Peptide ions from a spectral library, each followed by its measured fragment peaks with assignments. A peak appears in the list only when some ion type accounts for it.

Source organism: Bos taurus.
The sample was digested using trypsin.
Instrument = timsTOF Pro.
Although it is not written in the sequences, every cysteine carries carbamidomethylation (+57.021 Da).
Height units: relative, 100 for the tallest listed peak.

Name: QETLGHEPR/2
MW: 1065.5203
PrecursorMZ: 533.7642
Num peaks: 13
241.078 11 b2-NH3
359.157 11 b3
384.185 8 y3-NH3
524.759 29 parent-H2O²⁺
525.250 44 parent-NH3²⁺
578.257 10 y5-NH3
595.289 100 y5
649.284 11 b6-NH3
708.374 45 y6
777.339 12 b7-H2O
791.410 9 y7-H2O
809.418 38 y7
938.466 25 y8
Conf.: 0.99

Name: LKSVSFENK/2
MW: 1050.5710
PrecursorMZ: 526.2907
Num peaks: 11
311.207 5 b3-H2O
334.177 6 internal-VSF
372.188 9 y3-H2O
463.218 6 internal-VSFE
469.747 6 y8²⁺
520.238 6 y4-NH3
624.292 26 y5
723.370 11 y6
773.411 5 b7-H2O
810.392 100 y7
920.489 7 y8-H2O
Conf.: 0.99

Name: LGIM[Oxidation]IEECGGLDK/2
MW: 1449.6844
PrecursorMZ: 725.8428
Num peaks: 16
262.140 4 y2
284.190 5 b3
367.230 5 b4-CH4SO
431.228 21 b4
489.260 4 y5
640.790 7 y11²⁺
649.288 4 y6
673.351 9 b6
693.845 17 parent-CH4SO²⁺
760.326 4 y7-H2O
907.375 43 y8
1020.458 47 y9
1103.485 3 y10-CH4SO
1167.485 4 y10
1337.615 3 y12
1450.680 100 parent
Conf.: 0.99

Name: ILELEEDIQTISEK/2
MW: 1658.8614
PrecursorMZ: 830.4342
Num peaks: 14
356.217 69 b3
363.185 29 y3
469.300 12 b4
476.265 20 y4
485.258 18 internal-LELE
577.311 25 y5
598.341 26 b5
705.373 43 y6
708.353 14 y12-H2O²⁺
818.454 50 y7
933.483 43 y8
1191.567 100 y10
1304.660 19 y11
1433.702 25 y12
Conf.: 0.99